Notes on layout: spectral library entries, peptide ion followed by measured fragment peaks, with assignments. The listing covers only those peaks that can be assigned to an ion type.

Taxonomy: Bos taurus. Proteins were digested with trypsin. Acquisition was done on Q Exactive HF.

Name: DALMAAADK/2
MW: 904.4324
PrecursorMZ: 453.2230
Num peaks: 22
84.081 37 immonium K-NH3
86.097 999 immonium L/I
88.040 81 a1
104.053 57 immonium M
129.103 84 y1-H2O
130.086 36 y1-NH3
143.081 39 int(AA)
147.113 78 y1
159.076 459 a2
187.071 466 b2
217.137 116 int(LM-CO)
244.129 30 y2-H2O
245.131 40 int(LM)
262.139 117 y2
272.163 48 a3
274.121 77 int(MAA)
300.155 170 b3
333.176 107 y3
404.214 113 y4
475.250 366 y5
606.290 375 y6
719.374 113 y7
Conf.: firm

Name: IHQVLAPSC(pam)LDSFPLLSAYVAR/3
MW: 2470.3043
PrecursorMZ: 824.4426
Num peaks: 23
183.150 92 int(PL-CO)
211.145 107 int(PL)
251.150 73 b2
266.126 38 int(HQ)
359.140 34 int(PSC(pam))
379.210 67 b3
403.163 47 int(C(pam)LD)
478.279 85 b4
495.293 137 y9²⁺
579.330 65 y5
587.249 117 int(PSC(pam)LD)
591.363 146 b5
662.399 384 b6
666.355 191 y6
779.442 199 y7
846.479 47 b8
892.526 85 y8
989.579 999 y9
1136.635 73 y10
1223.678 80 y11
1317.649 48 b12-H2O
1335.658 44 b12
1338.698 104 y12
Conf.: firm